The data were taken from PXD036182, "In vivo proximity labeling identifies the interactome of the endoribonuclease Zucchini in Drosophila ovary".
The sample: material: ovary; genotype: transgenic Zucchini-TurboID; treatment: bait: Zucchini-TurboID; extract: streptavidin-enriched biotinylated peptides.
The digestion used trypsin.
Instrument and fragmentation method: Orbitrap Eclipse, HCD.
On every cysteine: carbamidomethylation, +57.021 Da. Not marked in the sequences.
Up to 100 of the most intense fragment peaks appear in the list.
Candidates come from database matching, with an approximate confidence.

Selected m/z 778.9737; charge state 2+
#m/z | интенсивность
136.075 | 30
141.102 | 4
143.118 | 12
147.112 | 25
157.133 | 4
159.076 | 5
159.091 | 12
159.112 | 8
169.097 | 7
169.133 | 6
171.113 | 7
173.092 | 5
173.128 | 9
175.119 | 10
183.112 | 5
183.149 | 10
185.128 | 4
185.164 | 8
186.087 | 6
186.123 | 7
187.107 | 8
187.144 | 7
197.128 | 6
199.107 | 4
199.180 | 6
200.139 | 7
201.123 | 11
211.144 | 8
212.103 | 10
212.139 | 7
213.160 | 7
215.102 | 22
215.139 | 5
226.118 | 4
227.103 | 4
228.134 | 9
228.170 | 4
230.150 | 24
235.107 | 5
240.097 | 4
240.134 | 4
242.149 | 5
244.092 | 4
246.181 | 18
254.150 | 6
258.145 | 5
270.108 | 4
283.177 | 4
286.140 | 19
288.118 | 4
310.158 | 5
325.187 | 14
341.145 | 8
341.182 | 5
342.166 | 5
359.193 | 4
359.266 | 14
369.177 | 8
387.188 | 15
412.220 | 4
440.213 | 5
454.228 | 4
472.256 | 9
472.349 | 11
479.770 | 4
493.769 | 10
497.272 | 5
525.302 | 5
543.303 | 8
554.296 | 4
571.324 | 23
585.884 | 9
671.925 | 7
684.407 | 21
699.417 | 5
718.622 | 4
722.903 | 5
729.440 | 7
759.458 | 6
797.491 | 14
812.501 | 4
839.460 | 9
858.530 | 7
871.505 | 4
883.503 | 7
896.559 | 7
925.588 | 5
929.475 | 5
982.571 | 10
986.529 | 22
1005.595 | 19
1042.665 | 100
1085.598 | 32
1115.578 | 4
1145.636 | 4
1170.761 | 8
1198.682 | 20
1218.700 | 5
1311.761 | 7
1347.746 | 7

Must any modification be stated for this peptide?
Nope.

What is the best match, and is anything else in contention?
VDATKPNLFVILVK
Estimated confidence: secure
Not ruled out: -

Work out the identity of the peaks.
- y9+, 1042.665
- b10+, 1085.598
- y1+, 147.112
- internal-TK, 230.150
- internal-PNLFV, 571.324
- b2+, 215.102
- b9+, 986.529
- internal-PNLFVI, 684.407
- b11+, 1198.682
- b3+, 286.140
- y2+, 246.181
- b4+, 387.188
- internal-PNL, 325.187
- y3+, 359.266
- y4+, 472.349
- b9++, 493.769
- internal-PN, 212.103
- b8+, 839.460
- internal-PNLF, 472.256
- y10++, 585.884
- internal-NL, 228.134
- a2+, 187.107
- internal-VI-CO, 185.164
- y10+, 1170.761
- b4-H2O+, 369.177
- b10++, 543.303
- y13++, 729.440
- internal-TK-H2O, 212.139
- b12+, 1311.761
- y12++, 671.925
- internal-NL-CO, 200.139
- internal-VI, 213.160
- a3+, 258.145
- b5-H2O+, 497.272
- internal-AT, 173.092
- y2-H2O+, 228.170
- internal-DAT, 288.118
- internal-DAT-H2O, 270.108
- a4+, 359.193

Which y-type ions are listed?
y1, y2, y3, y4, y9, y10, y12 and y13.

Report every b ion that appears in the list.
b2, b3, b4, b8, b9, b10, b11 and b12.